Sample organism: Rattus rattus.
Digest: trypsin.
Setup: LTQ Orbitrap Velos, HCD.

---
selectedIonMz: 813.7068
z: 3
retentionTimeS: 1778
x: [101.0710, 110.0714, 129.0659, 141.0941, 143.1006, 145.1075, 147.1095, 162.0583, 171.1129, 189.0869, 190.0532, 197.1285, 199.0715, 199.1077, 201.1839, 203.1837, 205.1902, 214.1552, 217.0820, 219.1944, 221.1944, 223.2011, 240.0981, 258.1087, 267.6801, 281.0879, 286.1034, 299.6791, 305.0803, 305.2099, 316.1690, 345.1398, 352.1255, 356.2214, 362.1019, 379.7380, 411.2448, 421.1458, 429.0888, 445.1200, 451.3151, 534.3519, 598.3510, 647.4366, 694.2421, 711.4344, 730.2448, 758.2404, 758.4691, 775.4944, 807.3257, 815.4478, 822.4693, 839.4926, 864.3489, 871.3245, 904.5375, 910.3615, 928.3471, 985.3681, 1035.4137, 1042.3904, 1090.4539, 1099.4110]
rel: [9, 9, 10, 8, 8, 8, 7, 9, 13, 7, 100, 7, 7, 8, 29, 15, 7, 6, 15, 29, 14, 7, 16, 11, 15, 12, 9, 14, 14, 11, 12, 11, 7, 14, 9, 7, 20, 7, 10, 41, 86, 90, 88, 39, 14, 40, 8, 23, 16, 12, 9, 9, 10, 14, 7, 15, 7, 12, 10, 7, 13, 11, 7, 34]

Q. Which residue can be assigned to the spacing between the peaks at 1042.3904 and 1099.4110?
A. The spacing of 57.0206 matches glycine (G), whose residue mass is 57.0215.

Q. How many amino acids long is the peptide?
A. 21 residues in total.

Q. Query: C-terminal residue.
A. Lysine [K].

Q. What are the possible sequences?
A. [Acetyl]-M[Oxidation]DGSGDHLGGGGPTSSEQIM[Oxidation]K[iTRAQ8plex] (very strong, 99%)

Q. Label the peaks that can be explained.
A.
Q immonium 101.0710
H immonium 110.0714
a1 162.0583
internal LG 171.1129
internal TS 189.0869
b1 190.0532
internal SE-H2O 199.0715
internal PT 199.1077
internal SE 217.0820
internal EQ-H2O 240.0981
internal EQ 258.1087
y2-CH4SO²⁺ 267.6801
y2²⁺ 299.6791
b2 305.0803
tag ion 305.2099
internal SEQ 345.1398
y3²⁺ 356.2214
b3 362.1019
y1 451.3151
y2-CH4SO 534.3519
y2 598.3510
y3-CH4SO 647.4366
b7-CH4SO 694.2421
y3 711.4344
a7 730.2448
b7 758.2404
y4-CH4SO 775.4944
b8-CH4SO 807.3257
y4-NH3 822.4693
y4 839.4926
b9-CH4SO 864.3489
b8 871.3245
y5-CH4SO 904.5375
b9 928.3471
b10 985.3681
b12-CH4SO 1035.4137
b11 1042.3904
b12 1099.4110